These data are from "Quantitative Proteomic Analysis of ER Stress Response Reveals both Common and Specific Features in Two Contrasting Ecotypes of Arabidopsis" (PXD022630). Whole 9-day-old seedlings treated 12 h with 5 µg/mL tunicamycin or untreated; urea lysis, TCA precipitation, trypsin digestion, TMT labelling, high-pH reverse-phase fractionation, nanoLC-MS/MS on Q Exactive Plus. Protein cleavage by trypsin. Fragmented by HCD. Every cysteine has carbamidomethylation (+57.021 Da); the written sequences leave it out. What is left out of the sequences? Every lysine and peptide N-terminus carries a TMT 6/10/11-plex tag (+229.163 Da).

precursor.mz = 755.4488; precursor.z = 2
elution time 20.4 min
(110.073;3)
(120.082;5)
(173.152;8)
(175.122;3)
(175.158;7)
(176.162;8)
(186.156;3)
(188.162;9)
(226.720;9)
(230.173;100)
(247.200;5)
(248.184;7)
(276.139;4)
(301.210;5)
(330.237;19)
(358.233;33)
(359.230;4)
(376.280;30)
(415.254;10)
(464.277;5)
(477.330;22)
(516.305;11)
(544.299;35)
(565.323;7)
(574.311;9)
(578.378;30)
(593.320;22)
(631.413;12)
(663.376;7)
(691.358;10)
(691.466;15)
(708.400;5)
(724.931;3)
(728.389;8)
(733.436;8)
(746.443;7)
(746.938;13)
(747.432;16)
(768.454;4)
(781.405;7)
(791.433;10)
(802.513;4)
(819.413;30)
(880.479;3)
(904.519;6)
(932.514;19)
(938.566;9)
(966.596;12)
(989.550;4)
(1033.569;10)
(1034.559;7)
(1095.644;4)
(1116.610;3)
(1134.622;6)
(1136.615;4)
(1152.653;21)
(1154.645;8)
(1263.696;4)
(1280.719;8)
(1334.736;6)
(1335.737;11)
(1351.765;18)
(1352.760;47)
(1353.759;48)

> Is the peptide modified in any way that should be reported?
None.

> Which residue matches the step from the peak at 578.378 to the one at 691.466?
A residue mass of 113.084, that of leucine or isoleucine (L/I), matches the observed gap of 113.088.

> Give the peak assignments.
376.280 y1
477.330 y2
578.378 y3
691.466 y4
966.596 y6
1095.644 y7
1152.653 y8
358.233 b1
415.254 b2
544.299 b3
691.358 b4
932.514 b6
1033.569 b7
1134.622 b8
802.513 y5-NH3
1116.610 b8-H2O
330.237 a1
516.305 a3
663.376 a4
904.519 a6
746.443 precursor-H2O^2
746.938 precursor-NH3^2
276.139 int(FQ)
120.082 F immonium
230.173 whole tag
359.230 b1 M+1
747.432 precursor-NH3^2 M+1
1034.559 b7 M+1

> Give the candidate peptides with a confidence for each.
QGEFQLTTK
Confidence: near certain

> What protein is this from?
Glyoxylate/hydroxypyruvate reductase A HPR2 (HPR2, Q9CA90), residues 133 to 141.